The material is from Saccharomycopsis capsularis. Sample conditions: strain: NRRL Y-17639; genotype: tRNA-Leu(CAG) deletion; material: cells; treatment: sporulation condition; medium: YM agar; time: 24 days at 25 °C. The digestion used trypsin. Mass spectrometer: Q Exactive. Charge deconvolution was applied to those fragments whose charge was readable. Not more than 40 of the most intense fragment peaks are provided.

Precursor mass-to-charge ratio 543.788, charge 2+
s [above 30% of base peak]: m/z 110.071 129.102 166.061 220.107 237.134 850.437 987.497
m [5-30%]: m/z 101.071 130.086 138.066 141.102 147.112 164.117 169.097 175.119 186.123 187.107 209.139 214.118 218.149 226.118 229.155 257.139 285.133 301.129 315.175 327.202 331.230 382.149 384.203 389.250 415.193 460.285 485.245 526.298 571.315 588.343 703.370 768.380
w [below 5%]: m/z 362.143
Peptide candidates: {"VHFDQAGK(cam)K": "more likely than not"}
Precursor neutral mass: 1085.561 Da
Assignments: y1 = 147.112, y3 = 389.250, y4 = 460.285, y5 = 588.343, y6 = 703.370, y7 = 850.437, y8 = 987.497, b2 = 237.134, b3 = 384.203, y1-H2O = 129.102, y1-NH3 = 130.086, y5-NH3 = 571.315, y8-H2O^2 = 485.245, a2 = 209.139, int(HF-CO) = 257.139, int(HF) = 285.133, immonium Q = 101.071, immonium H = 110.071